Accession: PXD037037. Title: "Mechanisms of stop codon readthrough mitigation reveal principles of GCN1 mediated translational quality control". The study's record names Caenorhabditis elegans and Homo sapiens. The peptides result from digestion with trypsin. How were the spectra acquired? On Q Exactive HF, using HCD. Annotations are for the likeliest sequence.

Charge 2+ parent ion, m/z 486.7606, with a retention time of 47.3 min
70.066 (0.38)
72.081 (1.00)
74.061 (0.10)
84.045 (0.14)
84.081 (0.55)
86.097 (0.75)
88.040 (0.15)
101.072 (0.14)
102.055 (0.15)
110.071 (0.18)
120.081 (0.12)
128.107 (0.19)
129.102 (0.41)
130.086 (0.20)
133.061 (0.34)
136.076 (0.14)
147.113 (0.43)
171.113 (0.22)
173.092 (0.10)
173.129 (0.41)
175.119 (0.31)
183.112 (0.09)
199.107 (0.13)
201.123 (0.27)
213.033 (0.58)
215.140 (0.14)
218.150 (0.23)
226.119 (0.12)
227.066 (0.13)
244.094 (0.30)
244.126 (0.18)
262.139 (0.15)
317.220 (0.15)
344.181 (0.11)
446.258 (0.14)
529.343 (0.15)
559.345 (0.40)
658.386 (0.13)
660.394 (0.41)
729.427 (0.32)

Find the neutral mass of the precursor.
Multiplying (m/z − 1.00728) by 2 gives a neutral mass of 971.507 Da.

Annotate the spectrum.
175.12 [y1], 529.34 [y5], 658.39 [y6], 729.43 [y7], 244.09 [b2], 227.07 [b2-NH3], 88.04 [a1], 72.08 [immonium V], 84.05 [immonium E-H2O], 86.10 [immonium L/I], 101.07 [immonium Q], 102.06 [immonium E]

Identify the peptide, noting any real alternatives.
1) DQAEALVAR, 99%

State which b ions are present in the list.
b2.

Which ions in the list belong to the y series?
y1, y5, y6 and y7.

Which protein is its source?
Large ribosomal subunit protein mL52 (CELE_Y95D11A.1, Q9U1P7, Caenorhabditis elegans), residues 33 to 41.

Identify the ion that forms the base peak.
The ion at m/z 72.081 is immonium V, corresponding to the immonium ion of valine.